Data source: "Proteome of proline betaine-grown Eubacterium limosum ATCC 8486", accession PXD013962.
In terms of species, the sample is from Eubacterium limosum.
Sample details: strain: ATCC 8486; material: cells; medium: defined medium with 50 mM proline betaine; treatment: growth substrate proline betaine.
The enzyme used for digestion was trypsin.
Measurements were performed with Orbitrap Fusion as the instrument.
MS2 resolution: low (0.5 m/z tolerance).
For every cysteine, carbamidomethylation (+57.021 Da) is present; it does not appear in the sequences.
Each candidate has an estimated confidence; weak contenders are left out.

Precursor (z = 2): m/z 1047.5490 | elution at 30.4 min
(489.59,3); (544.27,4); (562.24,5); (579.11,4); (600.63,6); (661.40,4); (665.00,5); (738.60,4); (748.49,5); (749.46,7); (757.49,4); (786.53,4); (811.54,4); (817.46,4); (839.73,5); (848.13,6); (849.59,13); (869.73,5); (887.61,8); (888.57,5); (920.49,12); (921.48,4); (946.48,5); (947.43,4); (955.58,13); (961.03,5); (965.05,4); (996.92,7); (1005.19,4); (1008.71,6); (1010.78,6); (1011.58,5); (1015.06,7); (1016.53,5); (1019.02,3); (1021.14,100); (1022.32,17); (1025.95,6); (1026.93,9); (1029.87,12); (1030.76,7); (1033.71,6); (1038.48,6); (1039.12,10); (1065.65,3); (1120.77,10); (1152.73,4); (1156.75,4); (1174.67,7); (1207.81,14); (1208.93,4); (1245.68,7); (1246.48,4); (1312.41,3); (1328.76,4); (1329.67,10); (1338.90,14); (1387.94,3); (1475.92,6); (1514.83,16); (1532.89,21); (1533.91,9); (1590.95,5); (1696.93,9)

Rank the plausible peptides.
LATLYGHMSSIATSVGATVSK (99%)

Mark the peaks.
661.40,y7
748.49,y8
849.59,y9
887.61,b8
888.57,b8 isotope
920.49,y10
921.48,y10 isotope
955.58,y19++
1033.71,y11
1120.77,y12
1156.75,b11-H2O
1174.67,b11
1207.81,y13
1208.93,y13 isotope
1245.68,b12
1328.76,b13-H2O
1338.90,y14
1475.92,y15
1514.83,b15-H2O or y16-H2O
1532.89,y16 or b15